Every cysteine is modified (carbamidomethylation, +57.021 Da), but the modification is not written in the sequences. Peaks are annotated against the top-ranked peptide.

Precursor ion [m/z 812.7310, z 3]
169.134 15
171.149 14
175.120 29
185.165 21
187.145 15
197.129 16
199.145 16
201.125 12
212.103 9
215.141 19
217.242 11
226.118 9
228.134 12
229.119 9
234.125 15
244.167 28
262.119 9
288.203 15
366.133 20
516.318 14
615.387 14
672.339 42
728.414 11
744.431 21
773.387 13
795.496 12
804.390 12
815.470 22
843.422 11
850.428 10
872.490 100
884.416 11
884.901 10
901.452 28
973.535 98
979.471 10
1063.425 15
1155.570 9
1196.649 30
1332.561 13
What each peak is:
internal-VV-28	171.149
y1	175.120
internal-LT-28	187.145
internal-LT-18	197.129
internal-VV	199.145
internal-IS	201.125
internal-LT	215.141
internal-EV	229.119
a2	234.125
b2	262.119
y2	288.203
y4	516.318
y5	615.387
y6	744.431
y7	815.470
y8	872.490
y9	973.535
b8	1063.425
b11-18	1332.561
Match: NFYNEHEEISSLTGAEVVELR
Confidence: 0.99
Mods: none
Elemental formula: C106H162N28O38
Theoretical neutral mass: 2435.1605 Da
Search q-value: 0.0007
Species: Danio rerio
Measured neutral mass: 2435.171 Da

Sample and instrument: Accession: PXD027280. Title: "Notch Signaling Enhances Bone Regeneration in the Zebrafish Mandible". Organism of origin: Danio rerio. Sample conditions: material: regenerating mandible tissue. The digestion used trypsin. The instrument in this experiment was Q Exactive HF. Note that fragments of known charge are reported as if singly charged.